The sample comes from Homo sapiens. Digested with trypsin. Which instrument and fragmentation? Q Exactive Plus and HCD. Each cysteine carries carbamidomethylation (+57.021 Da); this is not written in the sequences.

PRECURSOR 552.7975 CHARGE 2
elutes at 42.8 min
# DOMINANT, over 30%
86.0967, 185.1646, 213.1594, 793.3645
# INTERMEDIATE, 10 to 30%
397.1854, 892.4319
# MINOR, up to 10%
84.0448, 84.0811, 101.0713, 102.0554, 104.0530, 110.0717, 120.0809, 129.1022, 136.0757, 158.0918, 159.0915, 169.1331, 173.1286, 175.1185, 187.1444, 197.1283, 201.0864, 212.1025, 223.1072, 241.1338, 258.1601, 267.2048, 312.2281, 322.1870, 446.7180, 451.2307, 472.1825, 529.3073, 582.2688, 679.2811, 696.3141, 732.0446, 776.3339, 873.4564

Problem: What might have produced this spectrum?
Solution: VIVPNMEFR (prob. 99%)

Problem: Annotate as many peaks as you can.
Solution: {"84.0448": "immonium E-H2O", "86.0967": "immonium L/I", "102.0554": "immonium E", "104.0530": "immonium M", "120.0809": "immonium F", "158.0918": "y1-NH3", "169.1331": "int VP-CO", "175.1185": "y1", "185.1646": "a2", "197.1283": "int VP", "212.1025": "int PN", "213.1594": "b2", "312.2281": "b3", "322.1870": "y2", "397.1854": "y6++", "446.7180": "y7++", "451.2307": "y3", "472.1825": "int PNME", "582.2688": "y4", "679.2811": "y5-NH3", "696.3141": "y5", "776.3339": "y6-NH3", "793.3645": "y6", "892.4319": "y7"}

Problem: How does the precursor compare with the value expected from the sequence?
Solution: The theoretical value, m/z 552.7972, yields a relative error of +0.6 ppm.

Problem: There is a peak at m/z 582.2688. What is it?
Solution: The peak at m/z 582.2688 belongs to y4, i.e. the last 4 residues (MEFR), charge 1+.